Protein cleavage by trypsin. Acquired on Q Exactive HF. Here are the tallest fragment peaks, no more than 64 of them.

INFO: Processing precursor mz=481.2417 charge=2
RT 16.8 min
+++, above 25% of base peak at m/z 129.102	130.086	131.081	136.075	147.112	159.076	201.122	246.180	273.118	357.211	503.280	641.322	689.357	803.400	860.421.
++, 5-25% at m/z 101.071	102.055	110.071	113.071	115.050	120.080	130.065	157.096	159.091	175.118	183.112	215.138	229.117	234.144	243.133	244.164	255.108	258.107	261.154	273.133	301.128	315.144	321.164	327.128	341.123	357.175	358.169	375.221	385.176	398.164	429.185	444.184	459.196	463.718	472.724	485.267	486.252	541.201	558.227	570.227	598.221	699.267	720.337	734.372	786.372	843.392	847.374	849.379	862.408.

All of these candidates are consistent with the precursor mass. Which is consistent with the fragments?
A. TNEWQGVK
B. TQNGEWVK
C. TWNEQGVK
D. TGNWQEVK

Answer: D
b and y ions that find a matching peak: 3 for A, 3 for B, 3 for C and 10 for D.

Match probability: 0.99
Fragment annotation: 101.071: imm Q, 102.055: imm E, 129.102: y1-H2O, 130.086: y1-NH3, 131.081: a2, 147.112: y1, 159.076: b2, 159.091: imm W, 201.122: int EV-CO, 229.117: int EV, 246.180: y2, 255.108: b3-H2O, 258.107: int QE, 273.118: b3, 273.133: int NW-CO, 301.128: int NW, 315.144: int WQ, 357.175: int QEV, 357.211: y3-H2O, 375.221: y3, 429.185: int NWQ, 444.184: int WQE, 459.196: b4, 472.724: parent-NH3 2+, 485.267: y4-H2O, 486.252: y4-NH3, 503.280: y4, 558.227: int NWQE, 570.227: b5-NH3, 689.357: y5, 699.267: b6-NH3, 786.372: y6-NH3, 803.400: y6, 843.392: y7-NH3, 860.421: y7